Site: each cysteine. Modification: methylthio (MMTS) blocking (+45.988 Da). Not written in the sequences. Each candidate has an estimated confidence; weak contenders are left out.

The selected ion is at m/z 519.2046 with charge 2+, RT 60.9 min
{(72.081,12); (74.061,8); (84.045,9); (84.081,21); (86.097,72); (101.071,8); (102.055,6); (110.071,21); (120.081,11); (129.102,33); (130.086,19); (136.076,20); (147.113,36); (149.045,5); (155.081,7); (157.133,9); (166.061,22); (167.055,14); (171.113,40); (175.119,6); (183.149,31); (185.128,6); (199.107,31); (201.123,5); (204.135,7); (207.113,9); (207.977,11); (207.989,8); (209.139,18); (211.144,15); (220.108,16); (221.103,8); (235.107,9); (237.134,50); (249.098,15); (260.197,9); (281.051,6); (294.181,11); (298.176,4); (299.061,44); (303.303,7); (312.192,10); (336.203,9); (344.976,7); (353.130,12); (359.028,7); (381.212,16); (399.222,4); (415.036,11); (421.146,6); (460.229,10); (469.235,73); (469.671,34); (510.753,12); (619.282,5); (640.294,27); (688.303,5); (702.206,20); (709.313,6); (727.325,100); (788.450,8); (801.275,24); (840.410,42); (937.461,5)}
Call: VHVCAECGK - 0.99
Theoretical neutral mass: 1036.3962 Da | Bonds covered: 6 of 8 | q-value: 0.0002 | Stretches of unproven order: C4-E6
Annotation: 72.081 is immonium V, 84.045 is immonium E-H2O, 84.081 is immonium K-NH3, 102.055 is immonium E, 110.071 is immonium H, 129.102 is y1-H2O, 130.086 is y1-NH3, 147.113 is y1, 204.135 is y2, 209.139 is a2, 237.134 is b2, 336.203 is b3, 353.130 is y3, 469.671 is y8++, 702.206 is y6, 801.275 is y7
Likely co-fragmented peptide: TPLSGSDSFK, 2+, precursor 519.76. Ions: 199.107 is b2, 294.181 is y2, 312.192 is b3, 381.212 is y3, 399.222 is b4, 640.294 is y6, 727.325 is y7, 840.410 is y8, 937.461 is y9

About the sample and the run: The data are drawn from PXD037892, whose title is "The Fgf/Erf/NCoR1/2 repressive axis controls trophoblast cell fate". Sample origin: Mus musculus. Experimental condition: strain: TSGFP trophoblast stem cell line; material: trophoblast stem cells; genotype: Tbl1x-3xFlag overexpression; treatment: PD0325901; dose: 3 µM; extract: anti-FLAG co-immunoprecipitation of nuclear extract, on-bead digest; method: Q Exactive HF. Digested with trypsin. The peptide ions were fragmented by HCD.